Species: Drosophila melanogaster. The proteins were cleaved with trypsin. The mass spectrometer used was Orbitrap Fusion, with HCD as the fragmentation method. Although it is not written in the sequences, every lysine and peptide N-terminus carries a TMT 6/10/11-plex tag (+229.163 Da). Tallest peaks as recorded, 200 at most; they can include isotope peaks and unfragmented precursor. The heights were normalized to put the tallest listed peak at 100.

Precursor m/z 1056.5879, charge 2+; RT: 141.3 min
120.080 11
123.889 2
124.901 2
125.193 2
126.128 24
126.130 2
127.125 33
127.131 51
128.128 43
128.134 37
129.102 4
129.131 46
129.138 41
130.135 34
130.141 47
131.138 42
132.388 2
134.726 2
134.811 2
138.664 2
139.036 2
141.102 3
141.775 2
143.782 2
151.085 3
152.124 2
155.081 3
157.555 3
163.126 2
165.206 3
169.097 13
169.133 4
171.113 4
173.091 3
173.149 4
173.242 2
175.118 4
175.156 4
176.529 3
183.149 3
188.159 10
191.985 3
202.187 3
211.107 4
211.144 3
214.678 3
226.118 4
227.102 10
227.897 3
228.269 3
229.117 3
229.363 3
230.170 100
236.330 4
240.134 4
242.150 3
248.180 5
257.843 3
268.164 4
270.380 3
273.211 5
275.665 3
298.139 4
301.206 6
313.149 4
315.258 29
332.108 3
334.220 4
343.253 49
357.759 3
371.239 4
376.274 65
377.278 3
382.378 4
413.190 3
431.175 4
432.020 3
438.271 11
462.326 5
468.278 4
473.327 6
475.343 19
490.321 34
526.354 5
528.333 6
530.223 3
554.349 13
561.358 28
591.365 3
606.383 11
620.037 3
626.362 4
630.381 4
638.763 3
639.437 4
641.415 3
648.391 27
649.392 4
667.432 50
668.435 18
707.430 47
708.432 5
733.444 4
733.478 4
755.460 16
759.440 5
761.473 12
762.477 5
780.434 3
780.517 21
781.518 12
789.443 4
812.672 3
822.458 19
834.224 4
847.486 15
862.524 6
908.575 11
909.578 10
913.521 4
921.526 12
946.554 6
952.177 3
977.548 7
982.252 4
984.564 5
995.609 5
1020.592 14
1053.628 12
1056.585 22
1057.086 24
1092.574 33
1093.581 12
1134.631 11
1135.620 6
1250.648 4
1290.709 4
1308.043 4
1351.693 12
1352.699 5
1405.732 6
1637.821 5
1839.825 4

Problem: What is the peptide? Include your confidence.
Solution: LFASITDDVVDTMVK
Conf.: near certain

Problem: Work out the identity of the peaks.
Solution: 230.170 tag ion, 376.274 y1, 127.131 reporter, 343.253 b1, 130.141 reporter, 707.430 y4, 129.131 reporter, 128.128 reporter, 131.138 reporter, 129.138 reporter, 128.134 reporter, 490.321 b2, 130.135 reporter, 1092.574 b8, 127.125 reporter, 315.258 a1, 561.358 b3, 648.391 b4, 126.128 reporter, 1057.086 prec++ iso1, 1056.585 prec++, 475.343 y2, 822.458 y5, 1020.592 y7, 921.526 y6, 1093.581 b8 iso1, 761.473 b5, 1351.693 y10, 120.080 immonium F, 606.383 y3, 977.548 b7, 1405.732 b11, 1135.620 y8, 862.524 b6, 1352.699 y10 iso1, 462.326 a2, 708.432 y4 iso1, 1637.821 b13, 762.477 b5 iso1, 630.381 b4-H2O, 649.392 b4 iso1, 1250.648 y9, 1290.709 b10, 733.478 a5, 431.175 internal TDDV, 332.108 internal TDD, 377.278 y1 iso1, 126.130 reporter